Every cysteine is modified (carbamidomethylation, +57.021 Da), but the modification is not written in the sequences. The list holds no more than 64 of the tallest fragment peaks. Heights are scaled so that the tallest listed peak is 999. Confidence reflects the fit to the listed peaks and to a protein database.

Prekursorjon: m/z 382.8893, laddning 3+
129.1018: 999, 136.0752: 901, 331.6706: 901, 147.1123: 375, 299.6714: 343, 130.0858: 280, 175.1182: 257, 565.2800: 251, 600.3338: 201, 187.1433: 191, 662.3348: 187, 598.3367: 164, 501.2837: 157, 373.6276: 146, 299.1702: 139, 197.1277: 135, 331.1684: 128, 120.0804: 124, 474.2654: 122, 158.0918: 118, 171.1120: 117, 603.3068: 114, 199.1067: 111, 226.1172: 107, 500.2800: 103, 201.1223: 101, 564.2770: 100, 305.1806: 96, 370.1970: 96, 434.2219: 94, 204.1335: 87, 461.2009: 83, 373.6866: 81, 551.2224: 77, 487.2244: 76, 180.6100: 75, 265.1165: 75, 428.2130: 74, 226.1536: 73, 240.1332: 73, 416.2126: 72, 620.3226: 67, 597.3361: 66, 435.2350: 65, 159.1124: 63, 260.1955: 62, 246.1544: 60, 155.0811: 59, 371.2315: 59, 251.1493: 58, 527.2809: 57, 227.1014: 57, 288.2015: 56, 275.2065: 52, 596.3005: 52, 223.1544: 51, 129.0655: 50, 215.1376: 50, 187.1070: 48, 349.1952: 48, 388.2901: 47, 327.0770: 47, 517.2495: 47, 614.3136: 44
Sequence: HIHELEKIK
ID confidence: highly likely
Modifications: none | Chemical formula: C52H87N15O14 | Calculated monoisotopic mass: 1145.6557 Da | Mass error: -8.4 ppm | Explained intensity: 23% | Bond coverage: 5 of 8 | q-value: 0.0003
Fragment assignments:
129.1018: 999 = y1-H2O+, 136.0752: 901 = ?, 331.6706: 901 = ?, 147.1123: 375 = y1+, 299.6714: 343 = ?, 130.0858: 280 = y1-NH3+, 175.1182: 257 = ?, 565.2800: 251 = ?, 600.3338: 201 = ?, 187.1433: 191 = ?, 662.3348: 187 = ?, 598.3367: 164 = ?, 501.2837: 157 = ?, 373.6276: 146 = ?, 299.1702: 139 = ?, 197.1277: 135 = ?, 331.1684: 128 = ?, 120.0804: 124 = ?, 474.2654: 122 = ?, 158.0918: 118 = ?, 171.1120: 117 = ?, 603.3068: 114 = ?, 199.1067: 111 = ?, 226.1172: 107 = ?, 500.2800: 103 = ?, 201.1223: 101 = ?, 564.2770: 100 = ?, 305.1806: 96 = ?, 370.1970: 96 = b3-H2O+, 434.2219: 94 = ?, 204.1335: 87 = ?, 461.2009: 83 = ?, 373.6866: 81 = ?, 551.2224: 77 = ?, 487.2244: 76 = ?, 180.6100: 75 = ?, 265.1165: 75 = ?, 428.2130: 74 = ?, 226.1536: 73 = ?, 240.1332: 73 = ?, 416.2126: 72 = ?, 620.3226: 67 = ?, 597.3361: 66 = ?, 435.2350: 65 = b7-H2O++, 159.1124: 63 = ?, 260.1955: 62 = y2+, 246.1544: 60 = ?, 155.0811: 59 = ?, 371.2315: 59 = y6-H2O++, 251.1493: 58 = b2+, 527.2809: 57 = ?, 227.1014: 57 = ?, 288.2015: 56 = ?, 275.2065: 52 = ?, 596.3005: 52 = ?, 223.1544: 51 = a2+, 129.0655: 50 = ?, 215.1376: 50 = ?, 187.1070: 48 = ?, 349.1952: 48 = ?, 388.2901: 47 = y3+, 327.0770: 47 = ?, 517.2495: 47 = b4+, 614.3136: 44 = ?
Further peaks fit a co-eluting peptide: KPDSVSVETGK [z=3] - y2+ 204.1335, b2+ 226.1536, y3+ 305.1806, b4+ 428.2130, y4+ 434.2219, b5+ 527.2809, b6+ 614.3136, y6+ 620.3226

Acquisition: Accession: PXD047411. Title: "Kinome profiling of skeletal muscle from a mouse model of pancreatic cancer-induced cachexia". The sample was prepared from Mus musculus. Sample details: strain: C57BL/6J; material: quadriceps muscle; extract: multiplexed kinase inhibitor bead enrichment. Peptides were produced with trypsin as the protease. MS/MS on Q Exactive HF, fragmentation by HCD.